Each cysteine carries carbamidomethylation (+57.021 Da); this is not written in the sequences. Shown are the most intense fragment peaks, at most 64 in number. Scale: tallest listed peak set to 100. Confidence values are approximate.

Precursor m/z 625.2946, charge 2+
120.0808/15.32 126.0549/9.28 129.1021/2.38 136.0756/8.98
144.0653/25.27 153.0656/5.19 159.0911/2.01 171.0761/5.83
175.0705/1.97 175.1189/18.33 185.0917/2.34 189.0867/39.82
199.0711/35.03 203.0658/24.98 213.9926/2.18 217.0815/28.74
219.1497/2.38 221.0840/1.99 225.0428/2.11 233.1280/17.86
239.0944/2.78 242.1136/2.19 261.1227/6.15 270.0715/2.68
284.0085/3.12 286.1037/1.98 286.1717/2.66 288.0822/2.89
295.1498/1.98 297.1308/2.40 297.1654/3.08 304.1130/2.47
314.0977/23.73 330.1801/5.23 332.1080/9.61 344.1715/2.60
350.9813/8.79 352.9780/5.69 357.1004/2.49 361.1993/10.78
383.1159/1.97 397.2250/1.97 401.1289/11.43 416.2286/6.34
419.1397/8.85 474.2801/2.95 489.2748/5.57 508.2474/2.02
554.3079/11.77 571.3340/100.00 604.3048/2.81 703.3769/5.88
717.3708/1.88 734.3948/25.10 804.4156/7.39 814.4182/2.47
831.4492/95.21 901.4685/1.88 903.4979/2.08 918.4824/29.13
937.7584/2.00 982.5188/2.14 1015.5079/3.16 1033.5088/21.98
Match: DTDSPYPLWR
Probability correct: 99%
Elemental formula: C57H80N14O18; Calculated mass: 1248.5775 Da; Bond coverage: 8 of 9; From protein: Homeodomain-interacting protein kinase 2 (HIPK2, Q9H2X6); Organism: Homo sapiens; Observed mass: 1248.575 Da
What each peak is: y4+ 571.3340, y6+ 831.4492, a2+ 189.0867, b2-H2O+ 199.0711, y7+ 918.4824, b2+ 217.0815, y5+ 734.3948, int DS 203.0658, b3-H2O+ 314.0977, y8+ 1033.5088, y1+ 175.1189, int PY-CO 233.1280, y4-NH3+ 554.3079, b4-H2O+ 401.1289, y2+ 361.1993, b3+ 332.1080, imm(Y) 136.0756, b4+ 419.1397, y6++ 416.2286, int PY 261.1227, y3+ 474.2801, y2-NH3+ 344.1715, a3+ 304.1130, y6-NH3+ 814.4182, int SP 185.0917, y8-H2O++ 508.2474, imm(W) 159.0911, int DS-CO 175.0705, int PLW 397.2250, y5-NH3+ 717.3708

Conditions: Organism of origin: Homo sapiens. Protein digestion was performed with trypsin. The data were collected using HCD fragmentation.